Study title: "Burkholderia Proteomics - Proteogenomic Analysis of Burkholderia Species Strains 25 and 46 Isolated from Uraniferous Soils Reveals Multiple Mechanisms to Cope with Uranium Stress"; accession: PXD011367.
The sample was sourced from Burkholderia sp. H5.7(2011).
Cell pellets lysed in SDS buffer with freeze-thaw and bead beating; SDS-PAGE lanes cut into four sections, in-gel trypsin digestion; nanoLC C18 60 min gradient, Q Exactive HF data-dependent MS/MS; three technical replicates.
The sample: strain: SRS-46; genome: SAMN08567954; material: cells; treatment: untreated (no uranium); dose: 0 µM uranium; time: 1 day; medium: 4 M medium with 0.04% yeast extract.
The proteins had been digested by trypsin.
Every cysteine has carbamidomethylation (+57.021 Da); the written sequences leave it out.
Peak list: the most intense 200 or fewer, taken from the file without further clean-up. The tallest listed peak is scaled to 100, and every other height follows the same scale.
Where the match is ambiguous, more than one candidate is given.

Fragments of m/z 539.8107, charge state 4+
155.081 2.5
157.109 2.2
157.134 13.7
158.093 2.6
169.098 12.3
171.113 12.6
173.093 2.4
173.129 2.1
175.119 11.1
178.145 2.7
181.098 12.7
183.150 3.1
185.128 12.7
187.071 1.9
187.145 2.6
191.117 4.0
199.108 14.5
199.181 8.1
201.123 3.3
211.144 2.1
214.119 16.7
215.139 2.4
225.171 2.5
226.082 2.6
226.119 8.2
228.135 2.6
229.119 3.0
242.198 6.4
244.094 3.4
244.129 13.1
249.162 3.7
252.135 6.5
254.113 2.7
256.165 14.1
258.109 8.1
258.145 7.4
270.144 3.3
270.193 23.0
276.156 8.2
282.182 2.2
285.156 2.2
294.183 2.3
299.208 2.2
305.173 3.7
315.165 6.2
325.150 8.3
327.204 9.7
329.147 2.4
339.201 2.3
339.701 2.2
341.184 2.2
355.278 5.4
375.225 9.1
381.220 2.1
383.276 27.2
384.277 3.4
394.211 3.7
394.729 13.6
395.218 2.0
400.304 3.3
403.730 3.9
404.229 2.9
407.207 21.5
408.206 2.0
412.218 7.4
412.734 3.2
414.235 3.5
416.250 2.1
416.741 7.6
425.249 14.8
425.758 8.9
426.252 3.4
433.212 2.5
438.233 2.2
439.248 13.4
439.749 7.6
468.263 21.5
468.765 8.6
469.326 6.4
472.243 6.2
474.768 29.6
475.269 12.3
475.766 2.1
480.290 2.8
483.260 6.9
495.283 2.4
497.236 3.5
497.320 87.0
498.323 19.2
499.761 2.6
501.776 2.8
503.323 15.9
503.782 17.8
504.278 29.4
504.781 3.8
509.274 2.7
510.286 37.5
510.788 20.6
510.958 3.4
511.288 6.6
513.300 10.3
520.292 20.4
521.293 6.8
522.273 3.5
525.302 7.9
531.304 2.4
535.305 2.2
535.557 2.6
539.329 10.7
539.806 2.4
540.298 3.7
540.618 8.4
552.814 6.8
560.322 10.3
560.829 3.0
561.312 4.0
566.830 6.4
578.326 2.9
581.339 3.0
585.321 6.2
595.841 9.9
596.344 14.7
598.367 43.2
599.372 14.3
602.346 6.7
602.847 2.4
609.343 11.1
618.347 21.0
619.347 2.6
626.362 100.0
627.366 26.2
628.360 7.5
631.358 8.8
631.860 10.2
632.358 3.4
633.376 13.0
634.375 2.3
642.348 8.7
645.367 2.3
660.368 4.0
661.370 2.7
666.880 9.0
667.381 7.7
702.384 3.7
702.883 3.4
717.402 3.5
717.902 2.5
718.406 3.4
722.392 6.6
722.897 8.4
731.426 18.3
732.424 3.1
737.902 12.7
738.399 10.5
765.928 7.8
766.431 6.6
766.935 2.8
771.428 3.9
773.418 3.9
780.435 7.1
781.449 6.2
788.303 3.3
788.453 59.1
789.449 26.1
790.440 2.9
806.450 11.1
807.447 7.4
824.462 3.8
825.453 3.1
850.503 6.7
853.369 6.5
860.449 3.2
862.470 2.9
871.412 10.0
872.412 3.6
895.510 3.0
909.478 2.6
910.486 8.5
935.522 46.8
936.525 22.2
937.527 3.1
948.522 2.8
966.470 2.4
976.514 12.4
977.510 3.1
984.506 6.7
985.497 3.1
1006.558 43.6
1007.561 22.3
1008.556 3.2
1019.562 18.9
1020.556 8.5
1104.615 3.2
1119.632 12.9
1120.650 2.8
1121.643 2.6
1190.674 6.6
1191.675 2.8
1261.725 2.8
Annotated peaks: 276.156: y2+ +EK, 375.225: y3+ +V, 503.323: y4+ +K, 618.347: y5+ +D, 731.426: y6+ +L, 788.453: y7+ +G, 394.729: y7++, 935.522: y8+ +F, 468.263: y8++, 1006.558: y9+ +A, 503.782: y9++, 1119.632: y10+ +L, 560.322: y10++, 1190.674: y11+ +A, 595.841: y11++, 1261.725: y12+ +A, 631.358: y12++, 666.880: y13++ +A, 717.402: y14++ +T, 765.928: y15++ +P, 510.958: y15+++, 270.193: b2+ +RI, 383.276: b3+ +I, 497.320: b4+ +N, 249.162: b4++, 626.362: b5+ +E, 824.462: b7+ +PT, 412.734: b7++, 895.510: b8+ +A, 258.145: y2-H2O+, 771.428: y7-NH3+, 480.290: b4-NH3+, 609.343: b5-NH3+, 305.173: b5-NH3++, 806.450: b7-H2O+, 403.730: b7-H2O++, 439.248: b8-H2O++, 948.522: b9-H2O+, 474.768: b9-H2O++, 1019.562: b10-H2O+, 510.286: b10-H2O++, 566.830: b11-H2O++, 602.346: b12-H2O++, 242.198: a2+, 355.278: a3+, 469.326: a4+, 598.367: a5+, 535.305: prec-H2O++++, 535.557: prec-NH3++++, 539.806: prec++++, 155.081: internal TA-H2O, 157.134: internal AL-CO, 171.113: internal GL, 173.093: internal TA, 181.098: internal PT-H2O, 185.128: internal AL, 199.108: internal PT, 201.123: internal LD-CO, 214.119: internal AAA, 226.082: internal NE-H2O, 228.135: internal IN, 229.119: internal LD, 244.094: internal NE, 244.129: internal DK, 252.135: internal PTA-H2O, 256.165: internal AAL, 270.144: internal PTA, 315.165: internal TAAA, 327.204: internal AAAL, 341.184: internal PTAA, 412.218: internal PTAAA, 414.235: internal GLDK, 433.212: internal FGLD, 472.243: internal DKVE, 525.302: internal PTAAAL, 384.277: b3+ isotope, 404.229: b7-H2O++ isotope, 439.749: b8-H2O++ isotope, 468.765: y8++ isotope, 475.269: b9-H2O++ isotope, 475.766: b9-H2O++ 2nd isotope, 498.323: b4+ isotope, 510.788: b10-H2O++ isotope, 511.288: b10-H2O++ 2nd isotope, 599.372: a5+ isotope, 602.847: b12-H2O++ isotope, 619.347: y5+ isotope, 627.366: b5+ isotope, 631.860: y12++ isotope, 632.358: y12++ 2nd isotope, 667.381: y13++ isotope, 717.902: y14++ isotope, 718.406: y14++ 2nd isotope, 732.424: y6+ isotope, 766.431: y15++ isotope, 766.935: y15++ 2nd isotope, 807.447: b7-H2O+ isotope, 936.525: y8+ isotope, 937.527: y8+ 2nd isotope, 1007.561: y9+ isotope, 1008.556: y9+ 2nd isotope, 1191.675: y11+ isotope
Rank 1: RIINEPTAAALAFGLDKVEK - almost certain, 99%
PTMs: none
Theoretical neutral mass: 2155.2001 Da
From protein: Chaperone protein DnaK (dnaK, A0A0J5XDH5)
Residues: 167-186
Observed mass: 2155.214 Da